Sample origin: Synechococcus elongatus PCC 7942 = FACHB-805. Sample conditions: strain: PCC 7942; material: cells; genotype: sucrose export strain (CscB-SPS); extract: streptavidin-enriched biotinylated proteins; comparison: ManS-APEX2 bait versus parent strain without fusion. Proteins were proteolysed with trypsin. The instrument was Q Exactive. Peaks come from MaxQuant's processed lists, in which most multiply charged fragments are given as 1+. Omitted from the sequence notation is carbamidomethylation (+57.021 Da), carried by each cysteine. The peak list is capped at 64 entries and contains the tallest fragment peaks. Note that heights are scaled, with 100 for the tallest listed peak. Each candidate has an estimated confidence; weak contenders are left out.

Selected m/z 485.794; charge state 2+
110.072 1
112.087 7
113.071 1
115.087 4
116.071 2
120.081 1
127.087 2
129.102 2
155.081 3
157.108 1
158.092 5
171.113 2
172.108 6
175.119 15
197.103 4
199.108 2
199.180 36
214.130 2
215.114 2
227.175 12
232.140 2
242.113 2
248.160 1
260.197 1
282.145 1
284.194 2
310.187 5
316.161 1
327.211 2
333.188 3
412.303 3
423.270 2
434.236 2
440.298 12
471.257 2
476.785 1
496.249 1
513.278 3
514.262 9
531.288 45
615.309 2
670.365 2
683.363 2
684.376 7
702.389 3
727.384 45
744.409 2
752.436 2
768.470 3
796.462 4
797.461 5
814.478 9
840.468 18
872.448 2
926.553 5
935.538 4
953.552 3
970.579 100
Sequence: LLGRPTTGR [0.99]
Calculated monoisotopic mass: 969.5720 Da | Bonds covered: 7 of 8 | Taxon: Synechococcus sp. | Precursor neutral mass: 969.573 Da | Order not fixed by the main ion series: none
Explained peaks: imm R-NH3 112.09 | y1-H2O 157.11 | y1-NH3 158.09 | int(LG) 171.11 | y1 175.12 | int(PT) 199.11 | a2 199.18 | y2-H2O 214.13 | y2-NH3 215.11 | b2 227.18 | y2 232.14 | b3 284.19 | y3-NH3 316.16 | int(LGR) 327.21 | y3 333.19 | a4 412.30 | b4-NH3 423.27 | y4 434.24 | b4 440.30 | precursor-H2O++ 476.79 | y5-H2O 513.28 | y5-NH3 514.26 | y5 531.29 | y6-NH3 670.37 | y7-NH3 727.38 | y7 744.41 | a8 768.47 | b8 796.46 | y8-NH3 840.47 | precursor 970.58